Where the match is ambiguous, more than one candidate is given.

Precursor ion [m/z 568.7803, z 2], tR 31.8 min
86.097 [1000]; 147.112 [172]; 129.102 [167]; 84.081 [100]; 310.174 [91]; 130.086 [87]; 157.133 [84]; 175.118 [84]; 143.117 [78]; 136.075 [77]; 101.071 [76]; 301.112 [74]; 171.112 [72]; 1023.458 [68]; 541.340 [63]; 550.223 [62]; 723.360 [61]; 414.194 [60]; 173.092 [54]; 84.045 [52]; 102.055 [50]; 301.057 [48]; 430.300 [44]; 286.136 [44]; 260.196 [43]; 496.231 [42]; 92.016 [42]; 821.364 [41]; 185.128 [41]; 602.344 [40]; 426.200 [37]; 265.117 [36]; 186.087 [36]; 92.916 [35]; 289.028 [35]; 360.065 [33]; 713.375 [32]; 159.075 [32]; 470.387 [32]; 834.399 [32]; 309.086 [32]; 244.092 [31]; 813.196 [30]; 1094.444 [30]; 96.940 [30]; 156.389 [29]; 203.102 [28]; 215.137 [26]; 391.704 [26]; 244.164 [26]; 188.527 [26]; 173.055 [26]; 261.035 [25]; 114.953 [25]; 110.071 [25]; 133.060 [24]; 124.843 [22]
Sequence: IGDQINADYK 99%
Modified residues: none
Theoretical neutral mass: 1135.5510 Da
Bond coverage: 7 of 9
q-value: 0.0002
Protein match: Metanogen output domain-containing protein (NITMOv2_2681, A0A0K2GDR8)
Organism: Nitrospira moscoviensis
Neutral mass: 1135.546 Da
Marked peaks: 86.097 is Imm-L/I; 147.112 is y_1; 129.102 is y_1-H2O; 84.081 is Imm-K-NH3; 310.174 is y_2; 130.086 is y_1-NH3; 143.117 is a_2; 136.075 is Imm-Y; 101.071 is Imm-Q; 301.112 is internal GDQ; 171.112 is b_2; 1023.458 is y_9; 723.360 is y_6; 414.194 is b_4; 84.045 is Imm-Q-NH3; 286.136 is b_3; 496.231 is y_4; 186.087 is internal NA; 834.399 is y_7-NH3; 244.092 is internal DQ; 173.055 is internal GD

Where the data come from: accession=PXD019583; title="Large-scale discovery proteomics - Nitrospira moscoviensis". Species of origin: Nitrospira moscoviensis. Conditions of this sample: run type: fraction series; strain: M-1; genome: NZ_CP011801.1; material: cells; medium: NOB mineral salts medium with nitrite; setting: membrane bioreactor, steady state; extract: soluble protein fraction, high pH reversed-phase fractionated; fraction: high pH fraction 2. Proteins were proteolysed with trypsin. Measured on Q Exactive.